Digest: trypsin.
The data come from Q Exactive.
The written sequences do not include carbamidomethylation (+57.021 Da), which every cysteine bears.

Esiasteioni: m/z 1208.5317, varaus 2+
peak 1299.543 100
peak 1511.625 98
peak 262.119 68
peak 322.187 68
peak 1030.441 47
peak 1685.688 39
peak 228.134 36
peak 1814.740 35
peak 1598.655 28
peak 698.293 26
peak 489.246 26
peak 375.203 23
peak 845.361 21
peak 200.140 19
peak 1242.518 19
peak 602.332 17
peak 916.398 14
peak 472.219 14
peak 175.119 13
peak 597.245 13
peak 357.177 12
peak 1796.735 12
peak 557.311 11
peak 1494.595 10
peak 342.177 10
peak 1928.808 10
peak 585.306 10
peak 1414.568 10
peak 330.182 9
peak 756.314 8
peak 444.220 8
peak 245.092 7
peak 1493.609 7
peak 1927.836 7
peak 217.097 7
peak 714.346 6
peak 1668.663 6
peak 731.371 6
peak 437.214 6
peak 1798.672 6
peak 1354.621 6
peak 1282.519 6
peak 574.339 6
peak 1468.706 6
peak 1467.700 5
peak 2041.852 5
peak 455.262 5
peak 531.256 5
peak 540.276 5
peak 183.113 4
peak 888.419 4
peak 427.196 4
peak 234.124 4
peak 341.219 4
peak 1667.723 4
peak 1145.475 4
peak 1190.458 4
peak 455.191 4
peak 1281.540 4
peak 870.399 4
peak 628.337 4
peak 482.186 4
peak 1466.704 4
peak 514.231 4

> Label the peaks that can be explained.
175.119 y1 +R, 322.187 y2 +F, 437.214 y3 +D, 597.245 y4 +C, 698.293 y5 +T, 845.361 y6 +F, 916.398 y7 +A, 1030.441 y8 +N, 1145.475 y9 +D, 1242.518 y10 +P, 1299.543 y11 +G, 1414.568 y12 +D, 1511.625 y13 +P, 756.314 y13(2+), 1598.655 y14 +S, 1685.688 y15 +S, 1814.740 y16 +E, 2041.852 y18 +NI, 262.119 b2 +FN, 375.203 b3 +I, 489.246 b4 +N, 602.332 b5 +I, 731.371 b6 +E, 1281.540 y11-H2O, 1282.519 y11-NH3, 1493.609 y13-H2O, 1494.595 y13-NH3, 1668.663 y15-NH3, 245.092 b2-NH3, 472.219 b4-NH3, 585.306 b5-NH3, 714.346 b6-NH3, 234.124 a2, 574.339 a5, 200.140 NI-CO internal, 228.134 NI internal, 341.219 INI internal, 342.177 NIN internal, 357.177 NIE internal, 455.262 NINI internal, 482.186 PDGPD internal

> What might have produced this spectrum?
FNINIESSPDGPDNAFTCDFR
Confidence in the match: 0.99
Competing matches: none found